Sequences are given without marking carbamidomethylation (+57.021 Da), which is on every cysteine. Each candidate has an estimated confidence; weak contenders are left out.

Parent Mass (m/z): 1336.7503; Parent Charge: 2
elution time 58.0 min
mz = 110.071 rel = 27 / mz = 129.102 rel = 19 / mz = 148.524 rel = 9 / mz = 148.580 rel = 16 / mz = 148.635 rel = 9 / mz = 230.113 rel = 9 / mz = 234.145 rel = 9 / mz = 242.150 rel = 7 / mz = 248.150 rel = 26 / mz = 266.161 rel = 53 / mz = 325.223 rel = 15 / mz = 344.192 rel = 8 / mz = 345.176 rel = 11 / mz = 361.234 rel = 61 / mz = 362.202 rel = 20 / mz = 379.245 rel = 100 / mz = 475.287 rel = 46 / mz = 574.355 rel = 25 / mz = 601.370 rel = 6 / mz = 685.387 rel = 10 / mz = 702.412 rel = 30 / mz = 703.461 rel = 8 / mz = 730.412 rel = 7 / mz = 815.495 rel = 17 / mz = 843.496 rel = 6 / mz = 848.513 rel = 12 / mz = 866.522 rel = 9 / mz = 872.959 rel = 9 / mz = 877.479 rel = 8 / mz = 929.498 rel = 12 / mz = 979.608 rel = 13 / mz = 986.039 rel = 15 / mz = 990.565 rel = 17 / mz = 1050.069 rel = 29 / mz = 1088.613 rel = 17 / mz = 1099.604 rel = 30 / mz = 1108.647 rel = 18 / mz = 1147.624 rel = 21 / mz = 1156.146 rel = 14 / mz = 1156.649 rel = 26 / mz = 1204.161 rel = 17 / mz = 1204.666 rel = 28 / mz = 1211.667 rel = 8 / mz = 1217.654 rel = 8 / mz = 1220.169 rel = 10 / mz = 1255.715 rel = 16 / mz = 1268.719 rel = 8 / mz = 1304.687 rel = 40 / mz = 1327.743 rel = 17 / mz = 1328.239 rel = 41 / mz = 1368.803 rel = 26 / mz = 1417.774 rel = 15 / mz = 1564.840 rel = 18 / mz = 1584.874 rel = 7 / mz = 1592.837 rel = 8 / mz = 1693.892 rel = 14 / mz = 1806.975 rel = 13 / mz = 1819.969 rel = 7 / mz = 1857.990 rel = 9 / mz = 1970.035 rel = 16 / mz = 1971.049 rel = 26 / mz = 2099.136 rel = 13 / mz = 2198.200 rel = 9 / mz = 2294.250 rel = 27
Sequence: HKIPVKYLEFISECIIQVLQSK
Est. probability: 99%
Modified residues: only the fixed ones | Calculated mass: 2671.4771 Da | Explained intensity: 92% | Cleavages seen: 17 of 21 | Protein's organism: Homo sapiens
Peak labels:
imm. H: 110.071
y1-H2O+: 129.102
y2+: 234.145
int IQ: 242.150
b2-H2O+: 248.150
b2+: 266.161
int PVK: 325.223
y3-H2O+: 344.192
y3-NH3+: 345.176
b3-H2O+: 361.234
y3+: 362.202
b3+: 379.245
y4+: 475.287
y5+: 574.355
int PVKYL: 601.370
y6-NH3+: 685.387
y6+: 702.412
b6+: 703.461
int PVKYLE: 730.412
y7+: 815.495
b7-H2O+: 848.513
b7+: 866.522
b14++: 872.959
b15++: 929.498
b8+: 979.608
b16++: 986.039
b17++: 1050.069
y9+: 1088.613
b18++: 1099.604
b9+: 1108.647
y19++: 1147.624
b19++: 1156.146
b19++ M+1: 1156.649
y20++: 1204.161
y20++ M+1: 1204.666
b20-NH3++: 1211.667
y10+: 1217.654
b20++: 1220.169
b10+: 1255.715
y11+: 1304.687
p-H2O++: 1327.743
p-NH3++: 1328.239
b11+: 1368.803
y12+: 1417.774
y13+: 1564.840
b13+: 1584.874
y14+: 1693.892
y15+: 1806.975
b15+: 1857.990
y16+: 1970.035
y16+ M+1: 1971.049
b17+: 2099.136
b18+: 2198.200
y19+: 2294.250

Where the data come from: Species sampled: Homo sapiens. Deep label-free proteomics of cardiac biopsies taken during mitral valve surgery from patients with mitral valve regurgitation and dilated left atrium but no atrial fibrillation, comparing right atrium, left atrium and left ventricle. These runs cover only right atrial biopsies from three individuals, each pre-fractionated into 12 high-pH fractions. Proteolysis was carried out with trypsin. How were the spectra acquired? On Q Exactive, using HCD.